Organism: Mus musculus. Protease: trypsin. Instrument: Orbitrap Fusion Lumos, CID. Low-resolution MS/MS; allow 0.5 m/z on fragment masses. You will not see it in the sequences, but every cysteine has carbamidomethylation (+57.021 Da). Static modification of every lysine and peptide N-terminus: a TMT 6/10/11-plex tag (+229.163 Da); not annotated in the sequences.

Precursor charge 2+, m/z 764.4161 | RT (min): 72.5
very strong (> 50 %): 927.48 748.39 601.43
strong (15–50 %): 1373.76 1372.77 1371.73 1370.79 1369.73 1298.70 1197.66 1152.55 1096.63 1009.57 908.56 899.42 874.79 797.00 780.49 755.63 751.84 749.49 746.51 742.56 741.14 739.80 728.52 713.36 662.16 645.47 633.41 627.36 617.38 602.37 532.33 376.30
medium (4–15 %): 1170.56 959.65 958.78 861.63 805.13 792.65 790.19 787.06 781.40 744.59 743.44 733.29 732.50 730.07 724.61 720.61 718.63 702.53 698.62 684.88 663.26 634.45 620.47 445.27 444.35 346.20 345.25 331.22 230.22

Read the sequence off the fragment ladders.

The 2+ precursor at m/z 764.4161 corresponds to a neutral mass of 1526.818 Da.

With water plus a proton (19.018) as the starting point, the y ladder from the C-terminus reads:
y1 376.30: +357.28 = K(+229.16)
y3 601.43: +225.13 = a gap consistent with P + Q
y4 748.39: +146.96 = F
y5 908.56: +160.17 = C(+57.02)
y6 1009.57: +101.01 = T
y7 1096.63: +87.06 = S
y8 1197.66: +101.03 = T
Remaining mass between the last y ion and MH+: 330.16 = T with the terminal +229.16

Beginning at a proton (1.007), read the b ions from the N-terminus:
b1 331.22: +330.21 = T with the terminal +229.16
b(n) 620.47: +289.25 = a gap consistent with C(+57.02) + E
b(n) 780.49: +160.02 = C(+57.02)
b(n) 927.48: +146.99 = F
b(n) 1152.55: +225.07 = a gap consistent with P + Q
From the end of the b ladder to the whole peptide (MH+, less water): 357.26 = K(+229.16)

So far the sequence reads TTSTCF[225.07]K, with masses in place of the unread parts.

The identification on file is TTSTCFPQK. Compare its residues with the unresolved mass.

Gap 225.07 -> PQ (225.111)
Its calculated mass is 1526.817 Da, and the precursor gives 1526.818.

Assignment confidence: very high, 99%
Matched peaks: [(601.43, "y3"), (927.48, "b6"), (748.39, "y4"), (755.63, "precursor-H2O²⁺"), (376.30, "y1"), (1197.66, "y8"), (780.49, "b5"), (908.56, "y5"), (1152.55, "b8"), (1096.63, "y7"), (749.49, "y4 isotope"), (1009.57, "y6"), (620.47, "b4"), (331.22, "b1"), (781.40, "b5 isotope")]